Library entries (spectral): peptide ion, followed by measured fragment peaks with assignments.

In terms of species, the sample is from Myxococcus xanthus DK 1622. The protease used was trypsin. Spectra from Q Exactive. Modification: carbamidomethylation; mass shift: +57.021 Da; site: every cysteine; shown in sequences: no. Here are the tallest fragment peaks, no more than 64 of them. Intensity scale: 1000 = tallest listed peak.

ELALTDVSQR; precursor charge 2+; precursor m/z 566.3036
84.05 63 Imm-E-H2O
84.08 79
86.10 1000 Imm-L/I
101.07 44 Imm-Q
102.06 70 a(1)
104.05 29
110.07 199
120.08 95
129.07 42
129.10 179
130.09 33
131.12 28
136.08 69
141.07 48
147.11 49
157.13 112 internal LA-CO
158.09 27 y(1)-NH3
169.06 50
175.12 246 y(1)
185.13 105 internal LA
185.16 116
186.09 103
187.14 36
195.09 34
197.13 165
201.12 44
213.16 51
215.14 724 a(2)
216.10 33 internal SQ
217.08 27 internal TD
225.12 99 b(2)-H2O
229.12 34
243.13 326 b(2)
247.11 30
268.17 107
286.18 28 a(3)
296.16 117 b(3)-H2O
303.18 26 y(2)
314.17 163 b(3)
345.21 39
373.18 50 y(3)-NH3
381.25 41
390.21 157 y(3)
400.72 36 y(7)-H2O²⁺
409.24 25 b(4)-H2O
436.23 30 y(8)-H2O²⁺
473.26 26
474.28 36
489.28 297 y(4)
510.29 30 b(5)-H2O
587.37 30
604.30 311 y(5)
705.35 678 y(6)
782.45 50
791.43 26
800.42 27 y(7)-H2O
818.44 260 y(7)
871.46 28 y(8)-H2O
889.47 409 y(8)
892.43 25
918.46 25
919.47 38
945.51 70
946.51 37
Confidence in the match: very high, 99%

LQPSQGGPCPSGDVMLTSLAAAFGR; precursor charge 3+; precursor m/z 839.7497
173.13 120 internal SL-CO
175.12 249 y(1)
185.13 55 internal LA
185.16 124
197.13 50 internal LT-H2O
199.18 51
201.12 131 internal SL
213.16 110
215.14 123 internal LT
217.14 123 internal ML-CO
225.12 111 b(2)-NH3
227.42 50
230.11 173
232.14 248 y(2)
235.15 51
242.15 474 b(2)
245.13 61 internal ML
263.14 122
283.14 52
284.16 66
295.14 126 internal QPS-H2O
299.14 55
313.15 191 internal QPS
334.18 133
349.21 57
352.19 385
357.14 357 internal PSGD
379.21 316 y(3)
426.23 113 b(4)
428.21 118
450.25 398 y(4)
456.20 86
521.28 659 y(5)
554.29 161 b(5)
592.32 1000 y(6)
611.32 104 b(6)
644.33 61
668.33 55 b(7)
684.28 157
690.81 147
700.34 49
705.40 404 y(7)
792.44 638 y(8)
893.48 930 y(9)
908.40 51
925.42 342 b(9)
1006.57 412 y(10)
1007.59 181
1028.54 56
1033.52 60
1040.41 248
1104.57 50
1137.61 352 y(11)
1139.50 136
1140.48 51
1270.52 61
1281.55 206 b(13)
1289.19 50
1380.62 177 b(14)
1381.62 177 b(14) M+1
1383.64 50
1511.68 117 b(15)
1512.66 124
1592.81 60 y(16)
Confidence in the match: very high, 99%

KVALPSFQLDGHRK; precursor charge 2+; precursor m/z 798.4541
119.24 16
120.08 20 Imm-F
129.10 293 y(1)-H2O
136.08 22
155.12 82
157.13 17 internal AL-CO
159.09 18
171.11 21 internal VA
175.12 22
183.10 19
183.15 64
185.09 21 internal PS
185.13 18 internal AL
197.16 217
200.18 67 a(2)
210.16 49 b(2)-H2O
227.44 24
228.17 31 b(2)
242.14 66
254.14 21
272.15 82
281.20 23 b(3)-H2O
298.17 68
299.21 81 b(3)
300.18 65
313.26 24
369.20 25
384.30 250 a(4)
395.27 28 b(4)-NH3
412.29 176 b(4)
492.07 18
497.29 268 y(4)
583.81 22 y(10)-H2O²⁺
592.81 190 y(10)²⁺
649.35 25 y(11)²⁺
668.82 19
684.87 72 y(12)²⁺
725.40 55 y(6)
734.41 73 y(13)²⁺
789.45 22 parent-H2O²⁺
789.95 33 parent-NH3²⁺
853.46 33 y(7)
962.55 178
1056.52 110
1087.57 28 y(9)
1099.62 30 b(10)
1166.61 65 y(10)-H2O
1167.59 84 y(10)-NH3
1184.62 1000 y(10)
1297.70 30 y(11)
1368.74 148 y(12)
1467.81 32 y(13)
Confidence in the match: very high, 99%

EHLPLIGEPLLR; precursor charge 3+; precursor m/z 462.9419
101.07 50
102.06 323 a(1)
104.05 38
110.07 425 Imm-H
115.09 34
116.07 38
120.08 709
129.10 147
130.09 33
136.08 110
141.07 63
143.12 91 internal IG-CO
144.08 157
147.11 68
157.13 214
158.09 92 y(1)-NH3
159.08 112 internal GE-CO
166.06 35
170.04 122
171.11 109 internal IG
175.12 430 y(1)
183.15 163 internal LP-CO
185.13 36
187.07 141 internal GE
209.10 159
211.14 167 internal LP
217.13 146
223.16 35 internal HL-CO
245.13 97
249.10 134 b(2)-H2O
249.67 395 y(4)²⁺
251.15 125 internal HL
267.11 337 b(2)
288.20 168 y(2)
322.19 70
324.23 93 internal LPL
359.03 150
360.03 213
362.18 123 b(3)-H2O
376.20 166
380.19 627 b(3)
397.26 37
397.71 151
401.29 169 y(3)
430.09 145
451.23 71
477.25 98 b(4)
481.31 88 y(4)-NH3
498.34 1000 y(4)
522.27 125
562.34 76 a(5)
565.31 75
568.33 64
572.32 59 b(5)-H2O
590.33 247 b(5)
627.38 34 y(5)
647.35 62
662.35 38
666.40 51
684.41 394 y(6)
739.41 70
754.39 105
760.44 66 b(7)
797.49 38 y(7)
Confidence in the match: very high, 99%

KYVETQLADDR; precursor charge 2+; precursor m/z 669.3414
101.07 55 Imm-Q
101.11 145 a(1)
102.06 43 Imm-E
110.07 80
129.10 1000
136.08 68 Imm-Y
143.12 282
147.11 141
159.08 56
171.11 192
173.13 61
175.12 425 y(1)
183.15 67
196.14 62
197.13 42
201.12 55
214.15 79
226.15 128
240.13 170
242.11 62
242.15 65
244.17 424
247.14 78
258.14 213
260.12 56
275.17 145
282.18 270
290.14 465 y(2)
292.16 72 b(2)
339.24 56
363.19 50
367.27 178
373.22 44 b(3)-H2O
388.26 68
391.23 44 b(3)
410.24 46
459.29 44
476.21 68 y(4)
478.21 55
523.33 156
541.33 57
556.34 126
582.40 189
584.85 307
631.35 147
639.86 174
651.42 107
660.31 136
664.31 44
667.31 159
818.40 152 y(7)
823.39 76
839.54 55
947.44 281 y(8)
968.57 72
1025.46 63
1046.52 346 y(9)
1095.64 52
1096.50 56
1168.69 152
1209.57 242 y(10)
1210.56 78
Confidence in the match: very high, 99%